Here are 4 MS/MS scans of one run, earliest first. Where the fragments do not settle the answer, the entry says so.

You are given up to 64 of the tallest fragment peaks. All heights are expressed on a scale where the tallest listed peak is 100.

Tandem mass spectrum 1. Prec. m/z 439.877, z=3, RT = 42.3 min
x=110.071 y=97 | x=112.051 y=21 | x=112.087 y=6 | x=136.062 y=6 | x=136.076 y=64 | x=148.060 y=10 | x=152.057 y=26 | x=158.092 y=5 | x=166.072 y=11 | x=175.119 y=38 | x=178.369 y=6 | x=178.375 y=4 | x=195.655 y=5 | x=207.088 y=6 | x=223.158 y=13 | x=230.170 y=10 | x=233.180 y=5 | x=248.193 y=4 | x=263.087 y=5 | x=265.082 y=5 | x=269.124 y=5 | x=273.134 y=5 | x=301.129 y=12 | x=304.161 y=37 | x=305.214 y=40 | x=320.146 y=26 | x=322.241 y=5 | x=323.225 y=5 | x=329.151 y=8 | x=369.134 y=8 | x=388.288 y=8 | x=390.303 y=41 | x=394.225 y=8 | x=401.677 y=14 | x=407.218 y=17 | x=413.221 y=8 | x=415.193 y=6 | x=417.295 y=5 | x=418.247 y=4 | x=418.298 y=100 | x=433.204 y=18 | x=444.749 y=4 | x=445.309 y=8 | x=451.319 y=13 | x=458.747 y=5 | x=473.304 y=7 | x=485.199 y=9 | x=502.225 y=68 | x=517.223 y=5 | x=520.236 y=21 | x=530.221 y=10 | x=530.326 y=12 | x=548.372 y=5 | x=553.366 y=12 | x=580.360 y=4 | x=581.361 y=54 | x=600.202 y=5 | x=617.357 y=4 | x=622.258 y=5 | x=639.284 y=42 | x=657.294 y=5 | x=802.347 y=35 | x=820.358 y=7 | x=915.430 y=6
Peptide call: (tmtpro)-IYHS(ph)EER
Posterior probability: 99%
Annotated peaks:
x=110.071 y=97 <Imm-H> | x=112.051 y=21 <unknown> | x=112.087 y=6 <Imm-R-NH3> | x=136.062 y=6 <unknown> | x=136.076 y=64 <Imm-Y> | x=148.060 y=10 <unknown> | x=152.057 y=26 <unknown> | x=158.092 y=5 <y(1)-NH3> | x=166.072 y=11 <unknown> | x=175.119 y=38 <y(1)> | x=178.369 y=6 <unknown> | x=178.375 y=4 <unknown> | x=195.655 y=5 <unknown> | x=207.088 y=6 <unknown> | x=223.158 y=13 <unknown> | x=230.170 y=10 <unknown> | x=233.180 y=5 <unknown> | x=248.193 y=4 <unknown> | x=263.087 y=5 <unknown> | x=265.082 y=5 <unknown> | x=269.124 y=5 <unknown> | x=273.134 y=5 <YH-CO internal> | x=301.129 y=12 <YH internal> | x=304.161 y=37 <y(2)> | x=305.214 y=40 <whole tag> | x=320.146 y=26 <y(5)-H3PO4(2+)> | x=322.241 y=5 <unknown> | x=323.225 y=5 <unknown> | x=329.151 y=8 <unknown> | x=369.134 y=8 <y(5)(2+)> | x=388.288 y=8 <unknown> | x=390.303 y=41 <a(1)> | x=394.225 y=8 <b(4)-H3PO4(2+)> | x=401.677 y=14 <y(6)-H3PO4(2+)> | x=407.218 y=17 <prec-H3PO4(3+)> | x=413.221 y=8 <unknown> | x=415.193 y=6 <y(3)-H2O> | x=417.295 y=5 <unknown> | x=418.247 y=4 <unknown> | x=418.298 y=100 <b(1)> | x=433.204 y=18 <y(3)> | x=444.749 y=4 <unknown> | x=445.309 y=8 <unknown> | x=451.319 y=13 <unknown> | x=458.747 y=5 <b(5)-H3PO4(2+)> | x=473.304 y=7 <unknown> | x=485.199 y=9 <unknown> | x=502.225 y=68 <y(4)-H3PO4> | x=517.223 y=5 <unknown> | x=520.236 y=21 <unknown> | x=530.221 y=10 <unknown> | x=530.326 y=12 <unknown> | x=548.372 y=5 <unknown> | x=553.366 y=12 <a(2)> | x=580.360 y=4 <unknown> | x=581.361 y=54 <b(2)> | x=600.202 y=5 <y(4)> | x=617.357 y=4 <unknown> | x=622.258 y=5 <unknown> | x=639.284 y=42 <y(5)-H3PO4> | x=657.294 y=5 <unknown> | x=802.347 y=35 <y(6)-H3PO4> | x=820.358 y=7 <unknown> | x=915.430 y=6 <unknown>

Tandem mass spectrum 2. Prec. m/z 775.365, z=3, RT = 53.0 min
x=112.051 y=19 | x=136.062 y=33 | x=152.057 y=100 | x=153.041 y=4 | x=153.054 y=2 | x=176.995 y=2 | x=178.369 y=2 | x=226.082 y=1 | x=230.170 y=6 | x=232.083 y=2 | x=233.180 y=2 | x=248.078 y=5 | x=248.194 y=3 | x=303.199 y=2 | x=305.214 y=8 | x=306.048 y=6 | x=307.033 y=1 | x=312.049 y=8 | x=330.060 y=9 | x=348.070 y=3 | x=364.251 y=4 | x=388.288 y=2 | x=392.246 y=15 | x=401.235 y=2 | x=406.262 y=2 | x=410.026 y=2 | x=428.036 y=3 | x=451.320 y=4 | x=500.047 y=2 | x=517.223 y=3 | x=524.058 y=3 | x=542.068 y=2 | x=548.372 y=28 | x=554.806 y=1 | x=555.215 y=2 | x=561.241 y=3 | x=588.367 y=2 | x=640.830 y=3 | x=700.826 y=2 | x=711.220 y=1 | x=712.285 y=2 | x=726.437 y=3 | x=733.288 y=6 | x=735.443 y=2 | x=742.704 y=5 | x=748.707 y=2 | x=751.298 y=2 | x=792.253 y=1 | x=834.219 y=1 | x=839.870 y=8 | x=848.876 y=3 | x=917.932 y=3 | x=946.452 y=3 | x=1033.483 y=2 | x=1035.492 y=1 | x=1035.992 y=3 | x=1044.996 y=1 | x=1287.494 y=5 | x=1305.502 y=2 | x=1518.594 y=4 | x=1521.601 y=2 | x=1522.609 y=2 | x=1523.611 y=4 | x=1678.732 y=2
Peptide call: (tmtpro)-SPGGGGNDGDRGS(ph)YDPK(tmtpro)
Posterior probability: 90%
Annotated peaks:
x=112.051 y=19 <unknown> | x=136.062 y=33 <unknown> | x=152.057 y=100 <unknown> | x=153.041 y=4 <unknown> | x=153.054 y=2 <unknown> | x=176.995 y=2 <unknown> | x=178.369 y=2 <unknown> | x=226.082 y=1 <unknown> | x=230.170 y=6 <unknown> | x=232.083 y=2 <unknown> | x=233.180 y=2 <unknown> | x=248.078 y=5 <unknown> | x=248.194 y=3 <unknown> | x=303.199 y=2 <unknown> | x=305.214 y=8 <whole tag> | x=306.048 y=6 <unknown> | x=307.033 y=1 <unknown> | x=312.049 y=8 <unknown> | x=330.060 y=9 <unknown> | x=348.070 y=3 <unknown> | x=364.251 y=4 <a(1)> | x=388.288 y=2 <unknown> | x=392.246 y=15 <b(1)> | x=401.235 y=2 <unknown> | x=406.262 y=2 <unknown> | x=410.026 y=2 <unknown> | x=428.036 y=3 <unknown> | x=451.320 y=4 <y(1)> | x=500.047 y=2 <unknown> | x=517.223 y=3 <y(6)-NH3(2+)> | x=524.058 y=3 <unknown> | x=542.068 y=2 <unknown> | x=548.372 y=28 <y(2)> | x=554.806 y=1 <y(7)-H3PO4(2+)> | x=555.215 y=2 <unknown> | x=561.241 y=3 <unknown> | x=588.367 y=2 <unknown> | x=640.830 y=3 <y(9)-H3PO4(2+)> | x=700.826 y=2 <b(13)-H3PO4(2+)> | x=711.220 y=1 <unknown> | x=712.285 y=2 <unknown> | x=726.437 y=3 <unknown> | x=733.288 y=6 <unknown> | x=735.443 y=2 <unknown> | x=742.704 y=5 <prec-H3PO4(3+)> | x=748.707 y=2 <unknown> | x=751.298 y=2 <unknown> | x=792.253 y=1 <unknown> | x=834.219 y=1 <unknown> | x=839.870 y=8 <b(15)-H3PO4(2+)> | x=848.876 y=3 <unknown> | x=917.932 y=3 <y(16)-H3PO4(2+)> | x=946.452 y=3 <b(8)> | x=1033.483 y=2 <unknown> | x=1035.492 y=1 <unknown> | x=1035.992 y=3 <unknown> | x=1044.996 y=1 <unknown> | x=1287.494 y=5 <unknown> | x=1305.502 y=2 <unknown> | x=1518.594 y=4 <unknown> | x=1521.601 y=2 <unknown> | x=1522.609 y=2 <unknown> | x=1523.611 y=4 <unknown> | x=1678.732 y=2 <b(15)-H3PO4>

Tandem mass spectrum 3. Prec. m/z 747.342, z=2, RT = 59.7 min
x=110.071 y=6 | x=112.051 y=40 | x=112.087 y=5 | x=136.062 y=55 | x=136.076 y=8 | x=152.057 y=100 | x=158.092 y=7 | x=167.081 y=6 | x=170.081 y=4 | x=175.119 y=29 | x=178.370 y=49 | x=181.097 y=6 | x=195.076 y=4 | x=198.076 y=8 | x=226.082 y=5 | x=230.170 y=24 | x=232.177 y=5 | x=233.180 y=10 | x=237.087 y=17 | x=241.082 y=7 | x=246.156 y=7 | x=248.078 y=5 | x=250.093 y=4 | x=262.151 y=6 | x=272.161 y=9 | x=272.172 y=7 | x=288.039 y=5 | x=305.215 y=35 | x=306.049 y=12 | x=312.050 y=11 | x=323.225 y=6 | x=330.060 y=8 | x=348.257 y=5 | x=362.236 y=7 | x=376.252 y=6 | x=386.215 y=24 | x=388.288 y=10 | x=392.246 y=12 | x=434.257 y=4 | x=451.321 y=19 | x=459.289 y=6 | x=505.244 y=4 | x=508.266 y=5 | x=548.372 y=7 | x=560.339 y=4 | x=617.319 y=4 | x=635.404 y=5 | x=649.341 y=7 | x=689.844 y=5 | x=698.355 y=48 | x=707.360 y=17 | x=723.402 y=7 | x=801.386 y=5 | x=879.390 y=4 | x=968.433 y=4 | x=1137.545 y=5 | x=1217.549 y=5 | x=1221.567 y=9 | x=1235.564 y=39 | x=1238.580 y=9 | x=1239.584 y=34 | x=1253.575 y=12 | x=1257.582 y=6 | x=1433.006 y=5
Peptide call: (tmtpro)-GPTYSMS(ph)PNR
Posterior probability: 60%
Alternative assignments: (tmtpro)-GPTYS(ph)MSPNR (confidence 35%)
The peaks do not settle the modification site.
Annotated peaks for the first candidate:
x=110.071 y=6 <unknown> | x=112.051 y=40 <unknown> | x=112.087 y=5 <Imm-R-NH3> | x=136.062 y=55 <unknown> | x=136.076 y=8 <Imm-Y> | x=152.057 y=100 <unknown> | x=158.092 y=7 <y(1)-NH3> | x=167.081 y=6 <unknown> | x=170.081 y=4 <unknown> | x=175.119 y=29 <y(1)> | x=178.370 y=49 <unknown> | x=181.097 y=6 <unknown> | x=195.076 y=4 <unknown> | x=198.076 y=8 <unknown> | x=226.082 y=5 <unknown> | x=230.170 y=24 <unknown> | x=232.177 y=5 <unknown> | x=233.180 y=10 <unknown> | x=237.087 y=17 <unknown> | x=241.082 y=7 <unknown> | x=246.156 y=7 <unknown> | x=248.078 y=5 <unknown> | x=250.093 y=4 <unknown> | x=262.151 y=6 <unknown> | x=272.161 y=9 <unknown> | x=272.172 y=7 <unknown> | x=288.039 y=5 <unknown> | x=305.215 y=35 <whole tag> | x=306.049 y=12 <unknown> | x=312.050 y=11 <unknown> | x=323.225 y=6 <unknown> | x=330.060 y=8 <unknown> | x=348.257 y=5 <unknown> | x=362.236 y=7 <b(1)> | x=376.252 y=6 <unknown> | x=386.215 y=24 <y(3)> | x=388.288 y=10 <unknown> | x=392.246 y=12 <unknown> | x=434.257 y=4 <unknown> | x=451.321 y=19 <unknown> | x=459.289 y=6 <b(2)> | x=505.244 y=4 <unknown> | x=508.266 y=5 <unknown> | x=548.372 y=7 <unknown> | x=560.339 y=4 <b(3)> | x=617.319 y=4 <unknown> | x=635.404 y=5 <unknown> | x=649.341 y=7 <unknown> | x=689.844 y=5 <unknown> | x=698.355 y=48 <prec-H3PO4(2+)> | x=707.360 y=17 <unknown> | x=723.402 y=7 <b(4)> | x=801.386 y=5 <unknown> | x=879.390 y=4 <unknown> | x=968.433 y=4 <unknown> | x=1137.545 y=5 <unknown> | x=1217.549 y=5 <unknown> | x=1221.567 y=9 <unknown> | x=1235.564 y=39 <unknown> | x=1238.580 y=9 <unknown> | x=1239.584 y=34 <unknown> | x=1253.575 y=12 <unknown> | x=1257.582 y=6 <unknown> | x=1433.006 y=5 <unknown>

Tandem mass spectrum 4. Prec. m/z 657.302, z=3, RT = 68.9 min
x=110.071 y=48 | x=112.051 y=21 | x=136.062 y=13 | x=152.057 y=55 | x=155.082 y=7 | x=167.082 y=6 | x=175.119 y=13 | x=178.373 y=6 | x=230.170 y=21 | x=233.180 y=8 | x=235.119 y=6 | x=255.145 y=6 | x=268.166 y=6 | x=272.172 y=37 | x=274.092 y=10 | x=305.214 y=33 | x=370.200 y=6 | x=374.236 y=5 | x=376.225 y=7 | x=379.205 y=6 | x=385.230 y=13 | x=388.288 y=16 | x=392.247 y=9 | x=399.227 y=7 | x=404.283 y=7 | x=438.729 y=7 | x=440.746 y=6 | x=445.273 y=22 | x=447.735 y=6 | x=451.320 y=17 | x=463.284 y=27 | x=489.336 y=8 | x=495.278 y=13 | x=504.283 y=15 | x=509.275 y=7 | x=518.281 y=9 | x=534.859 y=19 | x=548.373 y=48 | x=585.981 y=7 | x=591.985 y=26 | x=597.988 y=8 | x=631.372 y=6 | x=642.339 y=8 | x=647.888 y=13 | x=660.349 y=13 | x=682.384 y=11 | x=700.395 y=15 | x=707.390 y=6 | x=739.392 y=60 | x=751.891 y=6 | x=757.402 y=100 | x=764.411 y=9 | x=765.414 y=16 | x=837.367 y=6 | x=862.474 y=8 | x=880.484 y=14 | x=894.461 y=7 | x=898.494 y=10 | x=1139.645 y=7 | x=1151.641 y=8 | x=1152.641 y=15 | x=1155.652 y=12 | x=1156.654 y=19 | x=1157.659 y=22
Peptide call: (tmtpro)-SAPAS(ph)PTHPGLMS(ph)PR
Posterior probability: 80%
Alternative assignments: (tmtpro)-SAPAS(ph)PT(ph)HPGLMSPR (confidence 15%)
The peaks do not settle the modification site.
Annotated peaks for the first candidate:
x=110.071 y=48 <Imm-H> | x=112.051 y=21 <unknown> | x=136.062 y=13 <unknown> | x=152.057 y=55 <unknown> | x=155.082 y=7 <unknown> | x=167.082 y=6 <unknown> | x=175.119 y=13 <y(1)> | x=178.373 y=6 <unknown> | x=230.170 y=21 <unknown> | x=233.180 y=8 <unknown> | x=235.119 y=6 <unknown> | x=255.145 y=6 <y(2)-NH3> | x=268.166 y=6 <PGL internal> | x=272.172 y=37 <y(2)> | x=274.092 y=10 <unknown> | x=305.214 y=33 <whole tag> | x=370.200 y=6 <y(7)-H3PO4(2+)> | x=374.236 y=5 <unknown> | x=376.225 y=7 <unknown> | x=379.205 y=6 <unknown> | x=385.230 y=13 <unknown> | x=388.288 y=16 <unknown> | x=392.247 y=9 <b(1)> | x=399.227 y=7 <unknown> | x=404.283 y=7 <unknown> | x=438.729 y=7 <y(8)-H3PO4(2+)> | x=440.746 y=6 <unknown> | x=445.273 y=22 <b(2)-H2O> | x=447.735 y=6 <unknown> | x=451.320 y=17 <unknown> | x=463.284 y=27 <b(2)> | x=489.336 y=8 <unknown> | x=495.278 y=13 <unknown> | x=504.283 y=15 <unknown> | x=509.275 y=7 <unknown> | x=518.281 y=9 <b(8)-H3PO4(2+)> | x=534.859 y=19 <unknown> | x=548.373 y=48 <unknown> | x=585.981 y=7 <unknown> | x=591.985 y=26 <unknown> | x=597.988 y=8 <unknown> | x=631.372 y=6 <b(4)> | x=642.339 y=8 <y(6)-H3PO4> | x=647.888 y=13 <unknown> | x=660.349 y=13 <unknown> | x=682.384 y=11 <unknown> | x=700.395 y=15 <b(5)-H3PO4> | x=707.390 y=6 <unknown> | x=739.392 y=60 <y(7)-H3PO4> | x=751.891 y=6 <unknown> | x=757.402 y=100 <unknown> | x=764.411 y=9 <unknown> | x=765.414 y=16 <unknown> | x=837.367 y=6 <y(7)> | x=862.474 y=8 <unknown> | x=880.484 y=14 <unknown> | x=894.461 y=7 <unknown> | x=898.494 y=10 <b(7)-H3PO4> | x=1139.645 y=7 <unknown> | x=1151.641 y=8 <unknown> | x=1152.641 y=15 <unknown> | x=1155.652 y=12 <unknown> | x=1156.654 y=19 <unknown> | x=1157.659 y=22 <unknown>

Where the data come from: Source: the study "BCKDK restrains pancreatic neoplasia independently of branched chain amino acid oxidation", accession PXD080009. The sample analysed here came from Mus musculus. Mouse pancreas tissue from a KRAS G12D PanIN model was analysed to study the role of BCKDK and BCKDH complex loss in pancreatic neoplasia. Phosphopeptides were enriched and quantified with TMT 16-plex labelling. Conditions of this sample: material: pancreas tissue; extract: phosphopeptide enrichment (Fe-NTA). The proteins underwent trypsin digestion. The measurements used Orbitrap Fusion Lumos as the mass spectrometer and HCD for fragmentation.